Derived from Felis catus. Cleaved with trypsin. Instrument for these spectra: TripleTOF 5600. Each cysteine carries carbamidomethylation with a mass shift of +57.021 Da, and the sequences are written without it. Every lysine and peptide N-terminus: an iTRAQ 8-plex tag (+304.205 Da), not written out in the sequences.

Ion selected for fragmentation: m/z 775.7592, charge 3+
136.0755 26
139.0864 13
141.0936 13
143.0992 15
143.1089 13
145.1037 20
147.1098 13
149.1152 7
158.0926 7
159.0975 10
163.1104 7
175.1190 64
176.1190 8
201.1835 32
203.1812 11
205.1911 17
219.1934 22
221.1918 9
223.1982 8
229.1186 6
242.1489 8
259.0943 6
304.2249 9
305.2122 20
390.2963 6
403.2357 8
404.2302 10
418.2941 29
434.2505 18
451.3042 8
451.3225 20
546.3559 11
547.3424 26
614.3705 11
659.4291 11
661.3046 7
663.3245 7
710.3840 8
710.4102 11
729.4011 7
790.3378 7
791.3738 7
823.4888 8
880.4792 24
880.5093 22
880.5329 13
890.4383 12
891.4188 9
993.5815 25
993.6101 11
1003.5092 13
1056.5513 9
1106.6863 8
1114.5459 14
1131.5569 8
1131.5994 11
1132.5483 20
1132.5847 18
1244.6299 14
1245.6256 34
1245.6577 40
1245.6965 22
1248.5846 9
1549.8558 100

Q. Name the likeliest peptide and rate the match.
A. ELYLGLLYPTEDYK (almost certain)

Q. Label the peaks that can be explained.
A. 451.3225 y1+, 614.3705 y2+, 729.4011 y3+, 1056.5513 y6+, 434.2505 b1+, 547.3424 b2+, 710.4102 b3+, 823.4888 b4+, 880.5093 b5+, 993.5815 b6+, 1106.6863 b7+, 136.0755 imm(Y), 305.2122 intact tag

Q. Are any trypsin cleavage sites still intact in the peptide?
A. None present.